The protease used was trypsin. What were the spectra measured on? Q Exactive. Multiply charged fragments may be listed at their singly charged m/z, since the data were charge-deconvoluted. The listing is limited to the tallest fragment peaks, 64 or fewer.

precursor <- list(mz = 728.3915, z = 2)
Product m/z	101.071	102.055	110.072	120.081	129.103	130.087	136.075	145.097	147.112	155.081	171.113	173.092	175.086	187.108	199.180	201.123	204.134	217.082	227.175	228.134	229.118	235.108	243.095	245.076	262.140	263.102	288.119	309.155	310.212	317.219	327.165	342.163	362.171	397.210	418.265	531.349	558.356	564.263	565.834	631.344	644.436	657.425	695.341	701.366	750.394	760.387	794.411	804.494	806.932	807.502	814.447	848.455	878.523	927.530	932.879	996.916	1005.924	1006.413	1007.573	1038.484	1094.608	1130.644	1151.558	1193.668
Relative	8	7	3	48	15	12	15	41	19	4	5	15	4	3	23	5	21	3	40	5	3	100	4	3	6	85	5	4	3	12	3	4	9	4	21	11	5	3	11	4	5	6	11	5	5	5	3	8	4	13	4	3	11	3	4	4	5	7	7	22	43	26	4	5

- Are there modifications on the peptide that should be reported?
  No, none.

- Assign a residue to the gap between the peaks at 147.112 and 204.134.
  Peak-to-peak difference 57.022; matches glycine (G), residue mass 57.021.

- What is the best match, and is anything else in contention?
  DFVSEAYLLTLGK
Estimated confidence: high

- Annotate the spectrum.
  y1 = 147.112 | y2 = 204.134 | y3 = 317.219 | y4 = 418.265 | y5 = 531.349 | y6 = 644.436 | y7 = 807.502 | y9 = 1007.573 | y10 = 1094.608 | y11 = 1193.668 | b2 = 263.102 | b3 = 362.171 | y1-H2O = 129.103 | y1-NH3 = 130.087 | y2-NH3 = 187.108 | a2 = 235.108 | LG internal = 171.113 | LL-CO internal = 199.180 | SE internal = 217.082 | LL internal = 227.175 | SEA internal = 288.119 | imm E = 102.055 | imm F = 120.081 | imm Y = 136.075

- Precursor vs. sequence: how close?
  The mass error is +1.9 ppm, as the calculated m/z is 728.3901.

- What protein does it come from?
  Cytoplasmic FMR1-interacting protein 1 homolog (cyfip1, Q90YM8), residues 151 to 163 (shared; other genes: 1).

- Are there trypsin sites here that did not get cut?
  No missed sites.

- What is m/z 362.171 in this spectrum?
  The m/z 362.171 peak is b3, meaning the first 3 residues (DFV), charge 1+.